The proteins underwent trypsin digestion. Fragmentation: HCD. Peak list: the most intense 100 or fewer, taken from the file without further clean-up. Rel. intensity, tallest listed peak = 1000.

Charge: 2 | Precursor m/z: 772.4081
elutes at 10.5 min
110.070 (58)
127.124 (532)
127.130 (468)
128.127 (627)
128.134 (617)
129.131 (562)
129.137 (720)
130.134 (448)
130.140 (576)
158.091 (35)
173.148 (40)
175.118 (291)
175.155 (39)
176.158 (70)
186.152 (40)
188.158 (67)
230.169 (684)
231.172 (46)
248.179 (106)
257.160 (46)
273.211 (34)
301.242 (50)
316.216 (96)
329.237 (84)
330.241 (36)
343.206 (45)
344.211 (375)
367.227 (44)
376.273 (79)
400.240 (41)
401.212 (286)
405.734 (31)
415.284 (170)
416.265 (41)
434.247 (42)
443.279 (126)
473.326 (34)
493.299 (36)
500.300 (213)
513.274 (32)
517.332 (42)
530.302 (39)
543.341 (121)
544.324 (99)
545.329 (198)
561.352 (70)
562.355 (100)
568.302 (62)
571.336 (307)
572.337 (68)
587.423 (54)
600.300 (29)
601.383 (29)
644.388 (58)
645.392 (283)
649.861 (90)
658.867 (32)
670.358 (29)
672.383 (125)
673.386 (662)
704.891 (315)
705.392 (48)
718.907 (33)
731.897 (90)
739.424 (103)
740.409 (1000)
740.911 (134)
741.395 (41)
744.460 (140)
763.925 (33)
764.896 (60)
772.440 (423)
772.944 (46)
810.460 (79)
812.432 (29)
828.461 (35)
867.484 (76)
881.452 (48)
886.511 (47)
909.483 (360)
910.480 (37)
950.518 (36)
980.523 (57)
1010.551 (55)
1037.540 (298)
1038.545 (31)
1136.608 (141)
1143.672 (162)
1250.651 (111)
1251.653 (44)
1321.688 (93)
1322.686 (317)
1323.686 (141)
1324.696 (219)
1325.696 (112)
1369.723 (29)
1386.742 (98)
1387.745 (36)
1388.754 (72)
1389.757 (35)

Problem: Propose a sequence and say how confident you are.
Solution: (tmt)-NVGAPAAGM(ox)NAAVR (confidence 0.99)

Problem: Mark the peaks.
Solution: 175.118 y1 | 530.302 y5 | 344.211 b1 | 443.279 b2 | 500.300 b3 | 571.336 b4 | 739.424 b6 | 810.460 b7 | 867.484 b8 | 158.091 y1-NH3 | 257.160 y2-NH3 | 513.274 y5-NH3 | 670.358 y7-CH4SO | 741.395 y8-CH4SO | 812.432 y9-CH4SO | 909.483 y10-CH4SO | 980.523 y11-CH4SO | 1037.540 y12-CH4SO | 1136.608 y13-CH4SO | 950.518 b9-CH4SO | 316.216 a1 | 415.284 a2 | 543.341 a4 | 740.409 precursor-CH4SO^2+ | 230.169 cleaved tag | 127.124 tag reporter | 127.130 tag reporter | 128.127 tag reporter | 128.134 tag reporter | 129.131 tag reporter | 129.137 tag reporter | 130.134 tag reporter | 130.140 tag reporter | 231.172 cleaved tag isotope | 572.337 b4 isotope | 740.911 precursor-CH4SO^2+ isotope | 910.480 y10-CH4SO isotope | 1038.545 y12-CH4SO isotope

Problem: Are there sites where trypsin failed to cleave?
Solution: No, none.

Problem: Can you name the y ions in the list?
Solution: y1 and y5.

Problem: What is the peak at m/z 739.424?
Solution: That peak, m/z 739.424, is b6: the first 6 residues (NVGAPA), charge 1+.